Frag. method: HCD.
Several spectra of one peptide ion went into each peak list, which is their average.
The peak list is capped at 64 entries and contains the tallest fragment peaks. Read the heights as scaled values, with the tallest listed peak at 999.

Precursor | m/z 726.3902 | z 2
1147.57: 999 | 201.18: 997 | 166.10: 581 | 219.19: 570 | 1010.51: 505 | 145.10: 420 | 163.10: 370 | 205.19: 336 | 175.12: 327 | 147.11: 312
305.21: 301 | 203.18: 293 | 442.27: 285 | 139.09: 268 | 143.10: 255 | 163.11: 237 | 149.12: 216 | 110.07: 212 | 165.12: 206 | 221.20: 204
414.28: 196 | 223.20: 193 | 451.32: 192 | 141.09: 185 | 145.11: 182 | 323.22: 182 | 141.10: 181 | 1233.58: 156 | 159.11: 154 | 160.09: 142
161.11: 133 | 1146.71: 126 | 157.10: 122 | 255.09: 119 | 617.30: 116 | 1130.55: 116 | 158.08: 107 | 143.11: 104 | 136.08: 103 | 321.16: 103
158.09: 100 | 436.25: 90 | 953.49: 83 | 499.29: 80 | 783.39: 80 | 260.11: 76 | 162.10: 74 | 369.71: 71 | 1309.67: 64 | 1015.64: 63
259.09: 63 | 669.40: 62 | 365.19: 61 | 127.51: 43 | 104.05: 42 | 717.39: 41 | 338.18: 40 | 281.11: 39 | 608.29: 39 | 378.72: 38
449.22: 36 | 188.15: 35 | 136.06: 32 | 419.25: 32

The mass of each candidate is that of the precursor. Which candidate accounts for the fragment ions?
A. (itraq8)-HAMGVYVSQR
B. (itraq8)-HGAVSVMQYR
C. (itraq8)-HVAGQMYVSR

Best fit: B

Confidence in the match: almost certain, 99%
Matched peaks: 104.05 (Imm-M) | 110.07 (Imm-H) | 136.08 (Imm-Y) | 158.09 (y1-NH3) | 175.12 (y1) | 305.21 (intact tag) | 321.16 (y2-NH3) | 338.18 (y2) | 369.71 (b5-H2O++) | 378.72 (b5++) | 414.28 (a1) | 419.25 (b6-H2O++) | 442.27 (b1) | 449.22 (y3-NH3) | 499.29 (b2) | 669.40 (b4) | 717.39 (parent-H2O++) | 783.39 (y6) | 953.49 (y8) | 1010.51 (y9)